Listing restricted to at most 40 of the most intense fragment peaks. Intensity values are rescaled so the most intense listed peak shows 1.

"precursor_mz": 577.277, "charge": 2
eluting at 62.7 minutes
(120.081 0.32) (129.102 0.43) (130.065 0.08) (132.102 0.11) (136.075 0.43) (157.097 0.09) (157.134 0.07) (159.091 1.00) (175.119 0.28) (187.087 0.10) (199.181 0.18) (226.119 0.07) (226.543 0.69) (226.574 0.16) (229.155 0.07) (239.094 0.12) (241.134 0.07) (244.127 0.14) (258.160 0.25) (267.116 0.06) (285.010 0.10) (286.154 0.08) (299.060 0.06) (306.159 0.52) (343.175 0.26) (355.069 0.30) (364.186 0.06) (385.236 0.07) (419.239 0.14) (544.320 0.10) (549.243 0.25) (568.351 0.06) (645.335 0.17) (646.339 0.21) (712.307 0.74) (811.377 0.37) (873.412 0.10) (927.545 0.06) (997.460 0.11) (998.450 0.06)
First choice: GVWVYGADMR [0.99]
PTMs: none
Chemical formula: C52H76N14O14S
Share of listed intensity explained: 56%
Bond coverage: 6 of 9
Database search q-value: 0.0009
Organism: Fervidobacterium pennivorans
Observed mass: 1152.539 Da
Stretches of unproven order: G1-V2, G6-D8
Interpreted peaks: 129.102 a2, 136.075 imm(Y), 157.097 b2, 159.091 imm(W), 175.119 y1, 258.160 internal VW-CO, 286.154 internal VW, 306.159 y2, 343.175 b3, 549.243 y5, 712.307 y6, 811.377 y7, 997.460 y8

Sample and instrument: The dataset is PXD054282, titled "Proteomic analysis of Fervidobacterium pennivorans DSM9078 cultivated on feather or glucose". Sample origin: Fervidobacterium pennivorans DSM 9078. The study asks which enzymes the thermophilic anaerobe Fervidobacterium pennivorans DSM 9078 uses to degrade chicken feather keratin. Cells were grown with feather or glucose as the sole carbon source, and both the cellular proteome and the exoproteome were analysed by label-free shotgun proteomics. Recorded for this sample: strain: DSM 9078; genome: CP003260. Cleaved with trypsin. Acquisition was done on Orbitrap Exploris 480.